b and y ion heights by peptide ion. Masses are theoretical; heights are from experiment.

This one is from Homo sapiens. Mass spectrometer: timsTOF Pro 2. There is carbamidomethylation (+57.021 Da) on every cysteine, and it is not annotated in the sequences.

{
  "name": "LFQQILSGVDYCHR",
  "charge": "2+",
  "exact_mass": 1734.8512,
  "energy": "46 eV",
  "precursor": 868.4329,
  "m_z": [312.178, 389.218, 472.209, 517.277, 630.361, 635.272, 743.445, 750.299, 830.477, 849.367, 887.499, 906.389, 993.421, 1106.505, 1219.589, 1347.647, 1475.706],
  "ab": [18, 302, 296, 1000, 386, 365, 189, 288, 46, 126, 110, 377, 736, 419, 147, 308, 153],
  "label": ["y2", "b3", "y3", "b4", "b5", "y4", "b6", "y5", "b7", "y6", "b8", "y7", "y8", "y9", "y10", "y11", "y12"]
}

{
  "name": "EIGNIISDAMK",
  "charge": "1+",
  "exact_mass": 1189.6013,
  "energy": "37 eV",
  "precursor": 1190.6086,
  "m_z": [414.198, 464.217, 527.282, 664.333, 842.425, 913.463, 1044.503],
  "ab": [1000, 611, 355, 944, 878, 889, 433],
  "label": ["b4", "y4", "b5", "y6", "b8", "b9", "b10"]
}

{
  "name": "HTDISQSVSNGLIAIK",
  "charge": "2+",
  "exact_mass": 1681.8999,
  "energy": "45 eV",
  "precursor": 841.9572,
  "m_z": [260.197, 331.234, 354.141, 444.318, 467.225, 554.257, 614.424, 682.315, 769.348, 815.499, 868.416, 914.567, 1001.599, 1126.512, 1129.658, 1216.690, 1239.596, 1329.774, 1352.680, 1444.801, 1545.848],
  "ab": [569, 89, 911, 585, 1000, 846, 764, 715, 683, 569, 561, 618, 708, 415, 724, 195, 610, 862, 593, 545, 406],
  "label": ["y2", "y3", "b3", "y4", "b4", "b5", "y6", "b6", "b7", "y8", "b8", "y9", "y10", "b11", "y11", "y12", "b12", "y13", "b13", "y14", "y15"]
}

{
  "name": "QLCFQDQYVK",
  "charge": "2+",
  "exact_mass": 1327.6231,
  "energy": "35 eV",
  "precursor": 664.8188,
  "m_z": [402.181, 409.245, 537.303, 652.330, 780.389, 792.334, 927.457, 1083.456, 1087.488, 1200.572],
  "ab": [263, 209, 342, 1000, 288, 60, 402, 171, 513, 168],
  "label": ["b3", "y3", "y4", "y5", "y6", "b6", "y7", "b8", "y8", "y9"]
}